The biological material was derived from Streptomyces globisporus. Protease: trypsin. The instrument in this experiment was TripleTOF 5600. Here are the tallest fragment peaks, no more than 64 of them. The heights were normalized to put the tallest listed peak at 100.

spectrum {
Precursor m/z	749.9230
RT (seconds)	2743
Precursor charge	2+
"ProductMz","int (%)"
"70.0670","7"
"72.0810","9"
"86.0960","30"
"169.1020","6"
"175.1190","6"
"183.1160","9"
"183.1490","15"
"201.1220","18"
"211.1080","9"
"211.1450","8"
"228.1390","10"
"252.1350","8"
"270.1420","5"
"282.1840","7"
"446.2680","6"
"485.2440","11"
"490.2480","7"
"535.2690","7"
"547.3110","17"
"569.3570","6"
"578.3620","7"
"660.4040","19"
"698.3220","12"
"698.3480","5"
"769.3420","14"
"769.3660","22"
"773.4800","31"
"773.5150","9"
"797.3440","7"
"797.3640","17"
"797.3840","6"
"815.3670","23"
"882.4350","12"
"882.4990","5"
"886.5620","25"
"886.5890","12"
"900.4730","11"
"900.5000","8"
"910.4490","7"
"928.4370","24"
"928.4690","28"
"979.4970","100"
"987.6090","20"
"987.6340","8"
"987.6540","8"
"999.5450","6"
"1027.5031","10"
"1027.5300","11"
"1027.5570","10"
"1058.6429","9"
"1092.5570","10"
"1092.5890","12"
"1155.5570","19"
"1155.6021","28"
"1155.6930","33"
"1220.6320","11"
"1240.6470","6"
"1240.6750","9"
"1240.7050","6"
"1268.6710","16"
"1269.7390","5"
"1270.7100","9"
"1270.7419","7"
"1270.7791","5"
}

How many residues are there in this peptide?
Its length is 14 residues.

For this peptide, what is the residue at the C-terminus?
Arginine (R)

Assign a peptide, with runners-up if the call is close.
- EVDPATLLLTGLTR | 99%

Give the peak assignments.
70.0670	immonium P
72.0810	immonium V
86.0960	immonium L/I
175.1190	y1
201.1220	a2
211.1080	b2-H2O
270.1420	int. PAT
446.2680	y4
547.3110	y5
569.3570	y11-H2O++
578.3620	y11++
660.4040	y6
773.4800	y7
886.5620	y8
987.6090	y9
1058.6429	y10
1092.5890	b11-H2O
1155.6930	y11
1270.7419	y12

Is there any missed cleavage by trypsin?
None present.

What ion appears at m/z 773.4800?
Ion: y7. m/z: 773.4800. Corresponds to the last 7 residues (LLTGLTR), charge 1+.